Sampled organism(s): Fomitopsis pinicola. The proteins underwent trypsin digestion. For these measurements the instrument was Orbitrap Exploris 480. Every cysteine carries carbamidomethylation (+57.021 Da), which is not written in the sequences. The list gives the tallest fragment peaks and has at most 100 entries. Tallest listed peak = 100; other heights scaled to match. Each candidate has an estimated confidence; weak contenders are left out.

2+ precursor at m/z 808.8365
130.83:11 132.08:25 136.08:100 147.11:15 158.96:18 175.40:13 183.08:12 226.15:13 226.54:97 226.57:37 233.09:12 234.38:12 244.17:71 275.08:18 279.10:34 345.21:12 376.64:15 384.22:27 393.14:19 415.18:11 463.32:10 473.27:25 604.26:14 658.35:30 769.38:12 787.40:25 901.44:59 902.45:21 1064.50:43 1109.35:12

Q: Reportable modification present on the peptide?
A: No modifications to list.

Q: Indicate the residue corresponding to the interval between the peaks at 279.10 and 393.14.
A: Taking the difference yields 114.04, in agreement with asparagine (N), residue mass 114.04.

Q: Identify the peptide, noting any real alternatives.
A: YDNCYNEGQAGTPK, probability 0.99

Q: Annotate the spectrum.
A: {"136.08": "immonium Y", "147.11": "y1", "226.15": "y2-H2O", "244.17": "y2", "275.08": "NC internal", "279.10": "b2", "345.21": "y3", "384.22": "y4-H2O", "393.14": "b3", "473.27": "y5", "604.26": "y11-NH3(2+)", "658.35": "y7", "769.38": "y8-H2O", "787.40": "y8", "901.44": "y9", "1064.50": "y10"}